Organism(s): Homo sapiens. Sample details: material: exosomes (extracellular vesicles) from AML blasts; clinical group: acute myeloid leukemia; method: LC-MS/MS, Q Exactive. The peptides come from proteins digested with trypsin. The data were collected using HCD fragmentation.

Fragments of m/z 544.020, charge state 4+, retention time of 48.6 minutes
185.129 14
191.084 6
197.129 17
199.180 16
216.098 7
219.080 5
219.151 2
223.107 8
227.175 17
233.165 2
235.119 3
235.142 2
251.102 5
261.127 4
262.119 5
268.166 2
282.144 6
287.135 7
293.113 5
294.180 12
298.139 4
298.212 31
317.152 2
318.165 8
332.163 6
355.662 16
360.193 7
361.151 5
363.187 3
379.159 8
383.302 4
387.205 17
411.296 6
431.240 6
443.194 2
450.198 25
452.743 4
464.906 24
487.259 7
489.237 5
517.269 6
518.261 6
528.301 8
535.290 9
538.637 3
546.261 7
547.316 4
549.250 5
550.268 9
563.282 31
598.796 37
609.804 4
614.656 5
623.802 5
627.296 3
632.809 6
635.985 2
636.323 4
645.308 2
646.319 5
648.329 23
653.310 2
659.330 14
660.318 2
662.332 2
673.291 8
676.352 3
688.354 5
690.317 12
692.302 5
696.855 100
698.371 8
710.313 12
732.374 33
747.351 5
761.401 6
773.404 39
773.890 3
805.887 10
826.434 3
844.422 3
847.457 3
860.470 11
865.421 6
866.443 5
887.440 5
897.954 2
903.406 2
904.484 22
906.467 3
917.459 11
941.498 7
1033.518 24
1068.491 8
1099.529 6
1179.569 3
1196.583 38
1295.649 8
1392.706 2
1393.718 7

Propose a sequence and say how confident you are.
YSQALM(ox)APVYEGYRPHFK
Estimated confidence: almost certain, 99%
Close rivals: none

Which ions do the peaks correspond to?
294.18 y2, 431.24 y3, 847.46 y6, 904.48 y7, 452.74 y7++, 1033.52 y8, 517.27 y8++, 1196.58 y9, 598.80 y9++, 1295.65 y10, 648.33 y10++, 1392.71 y11, 696.86 y11++, 464.91 y11+++, 732.37 y12++, 805.89 y13++, 897.95 y15++, 251.10 b2, 379.16 b3, 450.20 b4, 563.28 b5, 710.31 b6, 627.30 b16+++, 773.89 y13-CH4SO++, 361.15 b3-H2O, 546.26 b5-NH3, 646.32 b6-CH4SO, 692.30 b6-H2O, 223.11 a2, 535.29 a5, 185.13 internal AL, 191.08 internal M(ox)A-CO, 197.13 internal PV, 216.10 internal SQ, 219.08 internal M(ox)A, 235.12 internal PH, 261.13 internal LM(ox), 268.17 internal APV, 287.14 internal SQA, 293.11 internal YE, 332.16 internal ALM(ox), 360.19 internal PVY, 489.24 internal PVYE

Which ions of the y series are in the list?
y2, y3, y6, y7, y8, y9, y10, y11, y12, y13 and y15.

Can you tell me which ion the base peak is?
m/z 696.855: y11++, the last 11 residues (PVYEGYRPHFK), charge 2+.

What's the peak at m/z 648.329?
The signal at m/z 648.329 corresponds to y10++, namely the last 10 residues (VYEGYRPHFK), charge 2+.

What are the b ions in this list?
b2, b3, b4, b5, b6 and b16.